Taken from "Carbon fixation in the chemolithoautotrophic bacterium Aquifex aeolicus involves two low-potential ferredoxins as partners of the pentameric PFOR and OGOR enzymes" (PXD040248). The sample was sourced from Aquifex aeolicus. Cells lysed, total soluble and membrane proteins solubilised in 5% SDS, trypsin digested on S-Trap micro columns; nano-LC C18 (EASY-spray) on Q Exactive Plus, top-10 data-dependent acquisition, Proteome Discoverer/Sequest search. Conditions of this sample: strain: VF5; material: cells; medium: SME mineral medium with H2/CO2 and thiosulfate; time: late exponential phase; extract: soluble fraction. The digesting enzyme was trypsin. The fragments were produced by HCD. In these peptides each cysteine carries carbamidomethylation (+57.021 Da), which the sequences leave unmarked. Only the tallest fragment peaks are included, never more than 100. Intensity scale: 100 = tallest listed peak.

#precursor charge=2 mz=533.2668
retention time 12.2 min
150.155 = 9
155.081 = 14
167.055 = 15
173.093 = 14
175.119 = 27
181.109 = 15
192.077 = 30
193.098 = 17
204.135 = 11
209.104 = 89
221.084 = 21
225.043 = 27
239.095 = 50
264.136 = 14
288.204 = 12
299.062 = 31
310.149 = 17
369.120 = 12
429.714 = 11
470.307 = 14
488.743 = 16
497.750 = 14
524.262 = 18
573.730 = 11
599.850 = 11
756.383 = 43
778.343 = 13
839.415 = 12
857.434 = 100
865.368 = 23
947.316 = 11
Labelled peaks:
ion	m/z
y1	175.119
y2	288.204
y6	756.383
y7	857.434
y8^2+	497.750
b2	209.104
b3	310.149
y7-H2O	839.415
y8-H2O^2+	488.743
a2	181.109
precursor-H2O^2+	524.262
Hits: {"AHTMAHEIR": "99%"}
PTMs: none | Error: +0.5 ppm | Backbone bonds with an ion: 5 of 8 | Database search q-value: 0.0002 | Source protein: Malonyl CoA-acyl carrier protein transacylase (fabD, O67041) | Protein positions: 251-259 | Species: Aquifex aeolicus